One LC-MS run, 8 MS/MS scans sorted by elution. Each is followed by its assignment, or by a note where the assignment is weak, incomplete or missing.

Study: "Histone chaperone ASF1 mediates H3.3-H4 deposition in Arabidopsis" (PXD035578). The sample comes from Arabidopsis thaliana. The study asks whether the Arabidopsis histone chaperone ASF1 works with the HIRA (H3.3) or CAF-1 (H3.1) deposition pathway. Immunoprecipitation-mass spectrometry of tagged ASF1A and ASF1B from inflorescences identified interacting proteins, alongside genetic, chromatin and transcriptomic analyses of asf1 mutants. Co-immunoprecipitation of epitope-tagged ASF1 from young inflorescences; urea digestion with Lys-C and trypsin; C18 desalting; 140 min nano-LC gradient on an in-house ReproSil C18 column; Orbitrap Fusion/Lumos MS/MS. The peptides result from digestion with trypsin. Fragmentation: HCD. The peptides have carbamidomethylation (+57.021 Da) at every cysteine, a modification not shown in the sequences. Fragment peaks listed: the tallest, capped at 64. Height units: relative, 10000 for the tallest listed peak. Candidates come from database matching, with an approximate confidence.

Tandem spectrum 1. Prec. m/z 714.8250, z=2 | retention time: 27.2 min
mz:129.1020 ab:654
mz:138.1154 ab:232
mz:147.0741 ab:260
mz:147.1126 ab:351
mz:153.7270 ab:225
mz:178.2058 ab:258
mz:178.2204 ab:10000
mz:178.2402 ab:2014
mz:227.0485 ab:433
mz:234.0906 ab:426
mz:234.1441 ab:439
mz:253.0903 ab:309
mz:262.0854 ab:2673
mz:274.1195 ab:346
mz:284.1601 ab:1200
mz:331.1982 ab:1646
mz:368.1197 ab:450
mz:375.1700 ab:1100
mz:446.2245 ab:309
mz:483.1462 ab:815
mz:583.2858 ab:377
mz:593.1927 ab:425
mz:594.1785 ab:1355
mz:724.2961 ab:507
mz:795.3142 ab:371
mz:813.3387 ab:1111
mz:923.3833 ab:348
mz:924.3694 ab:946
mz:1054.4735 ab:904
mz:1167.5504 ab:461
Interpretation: TCLLQN[Deamidated]DHDPSK
Conf.: high, 95%
Calculated mass: 1427.6351 Da; Explained intensity: 42%; Cleavages seen: 8 of 11; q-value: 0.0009; Stretches of unproven order: T1-C2, L4-Q5, N6-D7
Fragment ions: 129.1020 y1-H2O | 147.1126 y1 | 234.0906 a2 | 234.1441 y2 | 262.0854 b2 | 331.1982 y3 | 368.1197 internal-N[Deamidated]DH | 375.1700 b3 | 446.2245 y4 | 483.1462 internal-N[Deamidated]DHD | 583.2858 y5 | 813.3387 y7 | 923.3833 y8-H2O | 924.3694 y8-NH3 | 1054.4735 y9 | 1167.5504 y10

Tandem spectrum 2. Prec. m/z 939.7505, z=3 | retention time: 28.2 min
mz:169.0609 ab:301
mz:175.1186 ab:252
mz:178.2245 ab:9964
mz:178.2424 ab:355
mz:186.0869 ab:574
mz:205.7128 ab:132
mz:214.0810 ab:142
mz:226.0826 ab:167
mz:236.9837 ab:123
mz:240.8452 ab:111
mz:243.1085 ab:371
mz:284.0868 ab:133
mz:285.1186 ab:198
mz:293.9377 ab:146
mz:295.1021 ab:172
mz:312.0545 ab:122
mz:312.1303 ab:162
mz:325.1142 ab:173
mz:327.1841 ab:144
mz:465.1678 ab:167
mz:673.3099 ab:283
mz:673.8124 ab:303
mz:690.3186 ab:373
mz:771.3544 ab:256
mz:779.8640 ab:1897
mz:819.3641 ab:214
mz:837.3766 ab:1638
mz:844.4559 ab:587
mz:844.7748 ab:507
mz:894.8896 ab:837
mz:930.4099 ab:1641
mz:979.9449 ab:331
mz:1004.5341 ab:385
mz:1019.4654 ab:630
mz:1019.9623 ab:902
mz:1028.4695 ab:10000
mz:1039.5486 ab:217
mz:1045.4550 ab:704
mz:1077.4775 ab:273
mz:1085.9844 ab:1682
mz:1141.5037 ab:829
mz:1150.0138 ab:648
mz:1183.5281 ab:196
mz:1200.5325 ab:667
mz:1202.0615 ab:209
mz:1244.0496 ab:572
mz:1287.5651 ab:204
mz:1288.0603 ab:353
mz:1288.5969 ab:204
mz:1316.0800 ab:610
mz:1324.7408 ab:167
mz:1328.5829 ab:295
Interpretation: GQGSSTQDPVADDNVGSRPEESQGGGER with an M+1 precursor
Conf.: very high, 99%
Calculated mass: 2815.2241 Da; Explained intensity: 66%; Cleavages seen: 17 of 27; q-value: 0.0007; Stretches of unproven order: G1-Q2, D8-P9, N14-V15, S17-R18, P19-E20, S22-E27
Fragment ions: 169.0609 b2-NH3 | 175.1186 y1 | 186.0869 b2 | 226.0826 b3-NH3 | 243.1085 b3 | 312.1303 b4-H2O | 673.3099 y13²⁺ | 673.8124 y13²⁺ M+1 | 690.3186 y7 | 771.3544 y15-NH3²⁺ | 779.8640 y15²⁺ | 819.3641 y8 | 837.3766 y16²⁺ | 894.8896 y17²⁺ | 930.4099 y18²⁺ | 979.9449 y19²⁺ | 1019.4654 y20-H2O²⁺ | 1019.9623 y20-NH3²⁺ | 1028.4695 b11 | 1045.4550 y10 | 1077.4775 y21-NH3²⁺ | 1085.9844 y21²⁺ | 1141.5037 y22-NH3²⁺ | 1150.0138 y22²⁺ | 1200.5325 y23²⁺ | 1244.0496 y24²⁺ | 1287.5651 y25²⁺ | 1288.0603 y25²⁺ M+1 | 1288.5969 y12 | 1316.0800 y26²⁺ | 1328.5829 y13-NH3

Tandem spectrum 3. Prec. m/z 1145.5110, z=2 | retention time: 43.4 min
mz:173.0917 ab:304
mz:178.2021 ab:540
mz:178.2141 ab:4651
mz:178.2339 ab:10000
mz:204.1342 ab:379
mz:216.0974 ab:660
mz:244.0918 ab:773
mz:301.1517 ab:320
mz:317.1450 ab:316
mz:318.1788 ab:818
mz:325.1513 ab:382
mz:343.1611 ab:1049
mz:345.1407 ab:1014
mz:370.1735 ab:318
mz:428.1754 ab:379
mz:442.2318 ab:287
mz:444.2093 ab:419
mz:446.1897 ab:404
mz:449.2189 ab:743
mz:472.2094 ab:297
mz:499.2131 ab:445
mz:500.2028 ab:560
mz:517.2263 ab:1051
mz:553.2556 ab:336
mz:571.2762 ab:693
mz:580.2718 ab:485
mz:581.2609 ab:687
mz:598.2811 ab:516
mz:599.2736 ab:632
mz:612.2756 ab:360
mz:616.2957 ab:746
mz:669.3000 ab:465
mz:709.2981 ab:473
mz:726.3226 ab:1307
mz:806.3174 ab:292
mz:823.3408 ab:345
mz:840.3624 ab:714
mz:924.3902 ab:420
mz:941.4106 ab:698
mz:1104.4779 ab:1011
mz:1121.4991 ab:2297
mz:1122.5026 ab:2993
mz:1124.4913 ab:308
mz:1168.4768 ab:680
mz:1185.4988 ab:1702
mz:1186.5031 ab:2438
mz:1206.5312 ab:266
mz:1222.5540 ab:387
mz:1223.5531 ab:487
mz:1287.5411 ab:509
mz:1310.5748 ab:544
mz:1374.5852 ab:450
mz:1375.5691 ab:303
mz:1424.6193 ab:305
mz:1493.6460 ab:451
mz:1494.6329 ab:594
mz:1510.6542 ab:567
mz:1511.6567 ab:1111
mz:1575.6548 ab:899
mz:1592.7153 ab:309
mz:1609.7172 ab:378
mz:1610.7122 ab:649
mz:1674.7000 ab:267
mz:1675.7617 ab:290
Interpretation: ATTNEVVSNSTPM[Oxidation]TNGGYMNGK with an M+1 precursor
Conf.: moderate, 80%
Lower-ranked matches: ATTNEVVSN[Deamidated]STPM[Oxidation]TNGGYMNGK (very low, 15%)
The extra dalton could be deamidation or an isotope peak.
Fragment ions (best match): 173.0917 b2 | 204.1342 y2 | 301.1517 y3-NH3 | 317.1450 internal-TTN | 318.1788 y3 | 325.1513 internal-NEV-H2O | 343.1611 internal-NEV | 345.1407 internal-TNE | 370.1735 b4-H2O | 442.2318 internal-NEVV | 444.2093 internal-TNEV | 446.1897 internal-TTNE | 449.2189 y4 | 499.2131 b5-H2O | 500.2028 b5-NH3 | 517.2263 b5 | 598.2811 b6-H2O | 599.2736 b6-NH3 | 612.2756 y5 | 616.2957 b6 | 669.3000 y6 | 709.2981 y7-NH3 | 726.3226 y7 | 823.3408 y8-NH3 | 840.3624 y8 | 924.3902 y9-NH3 | 941.4106 y9 | 1121.4991 y11-CH4SO | 1122.5026 y11-CH4SO M+1 | 1168.4768 y11-NH3 | 1185.4988 y11 | 1186.5031 y11 M+1 | 1222.5540 y12-CH4SO | 1223.5531 y12-CH4SO M+1 | 1510.6542 y15-CH4SO | 1511.6567 y15-CH4SO M+1 | 1609.7172 y16-CH4SO | 1610.7122 y16-CH4SO M+1

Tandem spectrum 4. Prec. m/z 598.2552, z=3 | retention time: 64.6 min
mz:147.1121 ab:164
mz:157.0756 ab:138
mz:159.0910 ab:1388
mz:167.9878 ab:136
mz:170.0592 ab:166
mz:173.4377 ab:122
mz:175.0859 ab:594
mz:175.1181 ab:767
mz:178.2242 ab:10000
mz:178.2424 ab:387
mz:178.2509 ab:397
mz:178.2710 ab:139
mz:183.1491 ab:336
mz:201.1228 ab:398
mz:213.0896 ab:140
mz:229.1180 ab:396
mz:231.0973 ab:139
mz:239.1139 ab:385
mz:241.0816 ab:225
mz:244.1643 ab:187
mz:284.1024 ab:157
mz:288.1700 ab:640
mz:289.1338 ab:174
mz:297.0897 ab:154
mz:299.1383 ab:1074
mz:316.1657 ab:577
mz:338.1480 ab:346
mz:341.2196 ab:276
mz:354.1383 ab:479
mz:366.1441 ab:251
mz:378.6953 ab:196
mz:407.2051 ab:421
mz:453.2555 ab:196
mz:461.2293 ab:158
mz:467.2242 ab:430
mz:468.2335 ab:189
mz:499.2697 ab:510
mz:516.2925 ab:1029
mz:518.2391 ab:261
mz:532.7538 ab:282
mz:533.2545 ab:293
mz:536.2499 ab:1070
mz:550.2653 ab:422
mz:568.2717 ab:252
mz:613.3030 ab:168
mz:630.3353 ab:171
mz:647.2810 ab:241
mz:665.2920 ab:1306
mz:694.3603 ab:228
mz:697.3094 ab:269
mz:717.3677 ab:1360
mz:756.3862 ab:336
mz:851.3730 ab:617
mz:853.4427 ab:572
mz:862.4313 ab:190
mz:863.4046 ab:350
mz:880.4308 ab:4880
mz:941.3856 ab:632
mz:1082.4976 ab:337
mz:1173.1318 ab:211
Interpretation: HTDITEEDWEETMR with an M+1 precursor
Conf.: very high, 99%
Calculated mass: 1790.7417 Da; Explained intensity: 24%; Cleavages seen: 10 of 13; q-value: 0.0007; Stretches of unproven order: H1-T2, E7-D8, T12-M13
Fragment ions: 159.0910 immonium W | 175.1181 y1 | 239.1139 b2 | 289.1338 y2-NH3 | 354.1383 b3 | 407.2051 y3 | 467.2242 b4 | 518.2391 y4-H2O | 536.2499 y4 | 550.2653 b5-H2O | 568.2717 b5 | 647.2810 y5-H2O | 665.2920 y5 | 697.3094 b6 | 851.3730 y6 | 941.3856 b8

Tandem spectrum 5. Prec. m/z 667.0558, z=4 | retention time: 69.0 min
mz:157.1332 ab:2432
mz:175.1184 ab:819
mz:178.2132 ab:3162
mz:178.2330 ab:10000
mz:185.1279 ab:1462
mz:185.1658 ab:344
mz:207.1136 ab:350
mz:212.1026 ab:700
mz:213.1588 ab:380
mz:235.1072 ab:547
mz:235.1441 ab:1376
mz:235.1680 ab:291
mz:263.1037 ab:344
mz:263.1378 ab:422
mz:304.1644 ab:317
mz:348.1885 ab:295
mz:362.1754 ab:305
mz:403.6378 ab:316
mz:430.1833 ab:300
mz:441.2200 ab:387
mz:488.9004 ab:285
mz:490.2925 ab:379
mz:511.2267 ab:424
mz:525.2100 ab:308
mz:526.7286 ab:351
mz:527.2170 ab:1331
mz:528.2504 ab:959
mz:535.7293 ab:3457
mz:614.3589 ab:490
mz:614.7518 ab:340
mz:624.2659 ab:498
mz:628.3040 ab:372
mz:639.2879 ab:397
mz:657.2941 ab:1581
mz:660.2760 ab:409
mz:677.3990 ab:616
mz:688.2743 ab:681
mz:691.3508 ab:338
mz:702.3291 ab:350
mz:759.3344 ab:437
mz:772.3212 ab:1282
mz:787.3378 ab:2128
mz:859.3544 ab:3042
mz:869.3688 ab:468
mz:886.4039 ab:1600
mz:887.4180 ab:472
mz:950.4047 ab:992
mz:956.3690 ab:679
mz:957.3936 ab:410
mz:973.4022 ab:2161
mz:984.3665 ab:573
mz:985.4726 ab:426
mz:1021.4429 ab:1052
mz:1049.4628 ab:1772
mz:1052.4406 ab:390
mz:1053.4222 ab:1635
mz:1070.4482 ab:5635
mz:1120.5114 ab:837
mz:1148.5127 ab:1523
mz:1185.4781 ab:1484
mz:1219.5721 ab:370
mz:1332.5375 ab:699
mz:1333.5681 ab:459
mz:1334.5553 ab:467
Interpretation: LAYVNGSHEYVVFDPNSDESHER with an M+1 precursor
Conf.: very high, 98%
Calculated mass: 2663.1888 Da; Explained intensity: 51%; Cleavages seen: 14 of 22; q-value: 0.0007; Stretches of unproven order: L1-A2, V4-N5, G6-V12
Fragment ions: 157.1332 a2 | 175.1184 y1 | 185.1279 b2 | 207.1136 internal-AY-CO | 212.1026 internal-PN | 235.1072 internal-AY | 235.1441 internal-YV-CO | 263.1037 internal-FD | 263.1378 internal-YV | 304.1644 y2 | 348.1885 b3 | 430.1833 y7²⁺ | 441.2200 y3 | 511.2267 y4-NH3 | 526.7286 y9-H2O²⁺ | 527.2170 y9-NH3²⁺ | 528.2504 y4 | 535.7293 y9²⁺ | 639.2879 y5-H2O | 657.2941 y5 | 772.3212 y6 | 859.3544 y7 | 956.3690 y8-NH3 | 973.4022 y8 | 1052.4406 y18²⁺ | 1053.4222 y9-NH3 | 1070.4482 y9 | 1185.4781 y10 | 1332.5375 y11

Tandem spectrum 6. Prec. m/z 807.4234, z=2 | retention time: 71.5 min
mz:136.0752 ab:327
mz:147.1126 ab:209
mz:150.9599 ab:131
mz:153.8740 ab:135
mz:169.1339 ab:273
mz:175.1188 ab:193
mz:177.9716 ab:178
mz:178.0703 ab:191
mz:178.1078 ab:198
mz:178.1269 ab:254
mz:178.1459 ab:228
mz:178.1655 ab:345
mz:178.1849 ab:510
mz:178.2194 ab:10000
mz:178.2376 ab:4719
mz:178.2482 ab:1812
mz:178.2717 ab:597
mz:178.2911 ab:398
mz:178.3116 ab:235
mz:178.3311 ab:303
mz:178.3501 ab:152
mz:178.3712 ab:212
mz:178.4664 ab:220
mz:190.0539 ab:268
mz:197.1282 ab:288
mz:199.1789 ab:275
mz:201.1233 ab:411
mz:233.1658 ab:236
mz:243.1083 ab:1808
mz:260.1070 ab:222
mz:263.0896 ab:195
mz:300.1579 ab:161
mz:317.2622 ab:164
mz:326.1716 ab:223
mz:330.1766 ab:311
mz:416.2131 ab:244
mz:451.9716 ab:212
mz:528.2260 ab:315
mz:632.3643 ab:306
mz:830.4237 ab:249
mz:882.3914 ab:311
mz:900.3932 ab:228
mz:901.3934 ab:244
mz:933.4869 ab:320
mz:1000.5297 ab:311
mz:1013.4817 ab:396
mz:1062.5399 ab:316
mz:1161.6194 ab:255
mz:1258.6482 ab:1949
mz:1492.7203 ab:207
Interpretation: GGQIPVESDVSGEIVK
Conf.: high, 85%
Calculated mass: 1612.8308 Da; Explained intensity: 15%; Cleavages seen: 6 of 15; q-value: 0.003; Stretches of unproven order: G1-Q3, P5-V6, S8-V10, S11-V15
Fragment ions: 147.1126 y1 | 243.1083 b3 | 632.3643 y6 | 933.4869 y9 | 1062.5399 y10 | 1258.6482 y12

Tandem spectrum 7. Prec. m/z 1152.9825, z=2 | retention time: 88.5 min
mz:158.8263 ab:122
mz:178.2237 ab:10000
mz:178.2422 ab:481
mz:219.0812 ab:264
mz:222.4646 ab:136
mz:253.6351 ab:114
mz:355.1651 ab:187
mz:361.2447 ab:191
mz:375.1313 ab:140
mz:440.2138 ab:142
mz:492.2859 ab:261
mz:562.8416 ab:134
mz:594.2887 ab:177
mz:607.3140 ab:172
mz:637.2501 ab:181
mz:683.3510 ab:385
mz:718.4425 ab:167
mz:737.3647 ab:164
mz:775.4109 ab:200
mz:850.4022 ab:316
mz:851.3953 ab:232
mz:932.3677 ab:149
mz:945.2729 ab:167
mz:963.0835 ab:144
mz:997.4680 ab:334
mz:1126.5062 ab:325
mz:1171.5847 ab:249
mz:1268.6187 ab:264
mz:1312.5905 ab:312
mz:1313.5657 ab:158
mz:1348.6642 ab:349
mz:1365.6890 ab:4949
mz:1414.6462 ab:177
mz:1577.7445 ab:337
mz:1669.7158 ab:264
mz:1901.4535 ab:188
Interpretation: DMQNFDGNAGQEFGGEDMTIK with an M+1 precursor
Conf.: high, 90%
Calculated mass: 2302.9471 Da; Explained intensity: 9%; Cleavages seen: 7 of 20; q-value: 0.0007; Stretches of unproven order: D1-Q3, N4-Q11, G14-E16, T19-K21
Fragment ions: 219.0812 a2 | 361.2447 y3 | 375.1313 b3 | 492.2859 y4 | 607.3140 y5 | 850.4022 y8 | 997.4680 y9 | 1126.5062 y10

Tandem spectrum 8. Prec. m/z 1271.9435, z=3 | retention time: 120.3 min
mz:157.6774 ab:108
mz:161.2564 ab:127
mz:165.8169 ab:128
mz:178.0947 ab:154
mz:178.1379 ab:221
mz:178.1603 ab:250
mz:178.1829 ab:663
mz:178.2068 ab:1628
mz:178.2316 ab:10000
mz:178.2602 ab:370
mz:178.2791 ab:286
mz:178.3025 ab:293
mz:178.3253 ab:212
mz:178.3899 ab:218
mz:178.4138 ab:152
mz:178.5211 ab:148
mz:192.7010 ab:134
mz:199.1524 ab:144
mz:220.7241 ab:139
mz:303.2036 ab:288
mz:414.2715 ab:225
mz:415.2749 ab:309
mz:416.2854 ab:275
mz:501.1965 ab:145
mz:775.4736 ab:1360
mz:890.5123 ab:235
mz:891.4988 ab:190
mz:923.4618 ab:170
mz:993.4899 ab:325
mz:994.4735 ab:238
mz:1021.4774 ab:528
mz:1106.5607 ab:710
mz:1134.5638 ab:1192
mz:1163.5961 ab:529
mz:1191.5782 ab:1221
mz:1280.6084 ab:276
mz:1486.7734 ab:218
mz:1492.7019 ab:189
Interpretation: LREVCESFLGPPTGM[Oxidation]AEAASSDTNLSWDPYVLGVK with an M+1 precursor
Conf.: low, 55%
Fragment ions: 303.2036 y3 | 416.2854 y4 | 775.4736 y7 | 890.5123 y8 | 993.4899 a8 | 1021.4774 b8 | 1106.5607 a9 | 1134.5638 b9 | 1163.5961 y10 | 1191.5782 b10